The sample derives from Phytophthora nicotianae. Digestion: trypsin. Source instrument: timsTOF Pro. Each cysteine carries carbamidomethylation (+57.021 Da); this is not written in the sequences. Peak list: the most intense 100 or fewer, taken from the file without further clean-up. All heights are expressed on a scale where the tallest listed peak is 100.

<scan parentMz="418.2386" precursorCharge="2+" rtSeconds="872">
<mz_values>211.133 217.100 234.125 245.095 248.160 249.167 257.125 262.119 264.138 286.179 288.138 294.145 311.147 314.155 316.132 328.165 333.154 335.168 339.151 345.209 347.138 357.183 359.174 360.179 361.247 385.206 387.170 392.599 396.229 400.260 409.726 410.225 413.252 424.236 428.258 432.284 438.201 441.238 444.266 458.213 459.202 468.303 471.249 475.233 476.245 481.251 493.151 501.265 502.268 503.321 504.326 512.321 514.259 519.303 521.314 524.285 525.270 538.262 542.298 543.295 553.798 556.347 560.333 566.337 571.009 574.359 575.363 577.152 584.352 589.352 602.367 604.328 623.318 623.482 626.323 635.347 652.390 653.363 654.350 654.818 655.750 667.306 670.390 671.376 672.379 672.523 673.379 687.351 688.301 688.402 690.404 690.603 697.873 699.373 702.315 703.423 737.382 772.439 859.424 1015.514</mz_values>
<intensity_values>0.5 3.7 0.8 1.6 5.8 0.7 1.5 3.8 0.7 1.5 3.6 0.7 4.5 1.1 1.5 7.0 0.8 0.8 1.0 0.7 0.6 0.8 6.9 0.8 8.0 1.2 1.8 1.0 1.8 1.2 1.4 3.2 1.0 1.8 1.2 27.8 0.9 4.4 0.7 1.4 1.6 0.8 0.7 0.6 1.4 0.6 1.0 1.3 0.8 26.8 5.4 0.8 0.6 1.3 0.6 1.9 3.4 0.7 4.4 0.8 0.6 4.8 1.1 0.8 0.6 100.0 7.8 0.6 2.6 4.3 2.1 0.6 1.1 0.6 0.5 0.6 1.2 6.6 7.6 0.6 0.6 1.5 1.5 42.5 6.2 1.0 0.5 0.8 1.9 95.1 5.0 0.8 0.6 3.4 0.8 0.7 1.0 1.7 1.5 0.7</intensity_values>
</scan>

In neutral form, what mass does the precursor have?
834.463 Da, found by subtracting 1.00728 from the m/z and multiplying the difference by 2.

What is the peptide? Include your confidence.
  FNAAALTK - 0.99

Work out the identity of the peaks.
234.125 = a2 | 245.095 = b2-NH3 | 248.160 = y2 | 257.125 = int NAA | 262.119 = b2 | 286.179 = int ALT | 316.132 = b3-NH3 | 328.165 = int NAAA | 333.154 = b3 | 361.247 = y3 | 387.170 = b4-NH3 | 409.726 = precursor-NH3^2 | 432.284 = y4 | 475.233 = b5 | 503.321 = y5 | 504.326 = y5+i | 556.347 = y6-H2O | 574.359 = y6 | 575.363 = y6+i | 670.390 = y7-H2O | 671.376 = y7-NH3 | 672.379 = y7-NH3+i | 673.379 = y7-NH3+2i | 688.402 = y7

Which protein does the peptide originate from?
Elongation factor 1-gamma (L916_06090, W2JAA6), residues 121 to 128 (not unique: other genes encoding it, 8).

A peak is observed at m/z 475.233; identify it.
Identity of m/z 475.233: b5 - the first 5 residues (FNAAA), charge 1+.